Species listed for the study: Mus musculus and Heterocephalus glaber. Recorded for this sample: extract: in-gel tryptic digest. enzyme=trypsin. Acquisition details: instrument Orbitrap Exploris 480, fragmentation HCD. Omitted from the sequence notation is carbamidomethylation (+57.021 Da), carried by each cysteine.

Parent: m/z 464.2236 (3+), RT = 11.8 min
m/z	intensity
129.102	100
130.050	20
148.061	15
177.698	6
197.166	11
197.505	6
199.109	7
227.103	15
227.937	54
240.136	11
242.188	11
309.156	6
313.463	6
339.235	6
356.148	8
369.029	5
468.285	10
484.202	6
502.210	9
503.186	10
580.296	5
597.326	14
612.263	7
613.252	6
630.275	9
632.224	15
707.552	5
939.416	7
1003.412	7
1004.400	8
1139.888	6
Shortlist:
1. KLPEEM(ox)EKQNE | secure, 99%
Modified residues: oxidation on M6; Theoretical neutral mass: 1389.6446 Da; Precursor error: +3.1 ppm; Intensity explained: 30%; Backbone bonds with an ion: 5 of 10; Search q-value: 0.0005; Measured neutral mass: 1389.649 Da; Stretches of unproven order: K1-L2, M6-N10
Annotated peaks: y1 = 148.061, b2 = 242.188, b3 = 339.235, b4 = 468.285, b5 = 597.326, y1-H2O = 130.050, y5-NH3 = 630.275, b5-NH3 = 580.296, internal PEE = 356.148, internal PEEM(ox) = 503.186, internal PEEM(ox)E = 632.224